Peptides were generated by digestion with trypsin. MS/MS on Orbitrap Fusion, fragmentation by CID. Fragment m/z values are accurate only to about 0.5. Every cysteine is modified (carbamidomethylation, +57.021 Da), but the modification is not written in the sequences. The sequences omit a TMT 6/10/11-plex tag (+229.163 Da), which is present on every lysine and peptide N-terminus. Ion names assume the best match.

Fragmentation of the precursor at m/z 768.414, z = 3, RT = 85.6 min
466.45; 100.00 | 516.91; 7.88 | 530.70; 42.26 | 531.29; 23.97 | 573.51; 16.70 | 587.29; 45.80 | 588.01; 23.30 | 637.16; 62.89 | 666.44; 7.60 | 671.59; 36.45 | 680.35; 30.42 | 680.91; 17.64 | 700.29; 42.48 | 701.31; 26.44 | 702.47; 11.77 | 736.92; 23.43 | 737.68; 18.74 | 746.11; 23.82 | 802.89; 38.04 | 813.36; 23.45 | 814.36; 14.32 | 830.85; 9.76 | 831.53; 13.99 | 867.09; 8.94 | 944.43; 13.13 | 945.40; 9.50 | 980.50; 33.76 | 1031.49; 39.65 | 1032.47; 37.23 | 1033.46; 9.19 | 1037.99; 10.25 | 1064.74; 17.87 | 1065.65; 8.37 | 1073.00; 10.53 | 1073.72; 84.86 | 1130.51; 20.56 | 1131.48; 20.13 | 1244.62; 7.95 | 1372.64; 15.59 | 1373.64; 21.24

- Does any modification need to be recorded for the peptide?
  No, none.

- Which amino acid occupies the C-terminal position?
  R (arginine).

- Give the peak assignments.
  700.29 -> y6, 813.36 -> y7 +L, 944.43 -> y8 +M, 1031.49 -> y9 +S, 1130.51 -> y10 +V, 1372.64 -> y12 +EI, 980.50 -> y15^2 +KND, 466.45 -> b4^2, 530.70 -> b5^2 +E, 587.29 -> b6^2 +I, 637.16 -> b7^2 +V, 680.35 -> b8^2 +S, 746.11 -> b9^2 +M, 802.89 -> b10^2 +L, 830.85 -> b11^2 +G, 671.59 -> b8-H2O^2, 736.92 -> b9-H2O^2, 1244.62 -> a7, 814.36 -> y7 13C, 945.40 -> y8 13C

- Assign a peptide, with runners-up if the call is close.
  DKNDEIVSMLGASYFR
Confidence in the match: firm

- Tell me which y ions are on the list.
  y6, y7, y8, y9, y10, y12 and y15.